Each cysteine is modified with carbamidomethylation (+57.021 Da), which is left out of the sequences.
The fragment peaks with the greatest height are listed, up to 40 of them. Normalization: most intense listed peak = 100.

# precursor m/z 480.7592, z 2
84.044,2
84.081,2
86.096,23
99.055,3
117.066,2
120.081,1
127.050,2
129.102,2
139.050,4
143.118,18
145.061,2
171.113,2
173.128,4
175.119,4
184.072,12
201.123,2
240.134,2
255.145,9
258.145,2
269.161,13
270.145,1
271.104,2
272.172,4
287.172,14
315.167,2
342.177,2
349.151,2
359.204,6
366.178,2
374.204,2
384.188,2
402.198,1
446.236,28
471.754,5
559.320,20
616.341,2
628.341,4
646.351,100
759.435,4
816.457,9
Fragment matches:
175.12 y(1) +R
272.17 y(2) +P
359.20 y(3) +S
446.24 y(4) +S
559.32 y(5) +L
646.35 y(6) +S
759.44 y(7) +I
816.46 y(8) +G
145.06 b(2) +GS
315.17 b(4) +GI
402.20 b(5) +S
255.15 y(2)-NH3
342.18 y(3)-NH3
628.34 y(6)-H2O
127.05 b(2)-H2O
184.07 b(3)-H2O
384.19 b(5)-H2O
117.07 a(2)
287.17 a(4)
374.20 a(5)
471.75 p-H2O^2+
143.12 GI-CO internal
171.11 GI internal
173.13 IS-CO internal
201.12 IS internal
240.13 SGI-H2O internal
258.15 SGI internal
86.10 L/I immonium
Peptide matches: {"GSGISLSSPR": "99%"}
Modified residues: none; Calculated mass: 959.5036 Da; Bonds covered: 8 of 9; Neutral mass: 959.504 Da; Stretches of unproven order: G1-S2

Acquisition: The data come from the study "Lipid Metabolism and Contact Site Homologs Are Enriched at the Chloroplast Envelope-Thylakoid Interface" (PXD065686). Organism(s): Lathyrus oleraceus. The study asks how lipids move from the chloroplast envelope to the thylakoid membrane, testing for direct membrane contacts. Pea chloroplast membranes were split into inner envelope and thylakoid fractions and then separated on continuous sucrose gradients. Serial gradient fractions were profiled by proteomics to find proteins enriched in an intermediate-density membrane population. Sample details: material: chloroplast membrane fraction; extract: sucrose gradient membrane fraction, in-gel tryptic digest. The peptides come from proteins digested with trypsin. Spectrometer: Orbitrap Eclipse.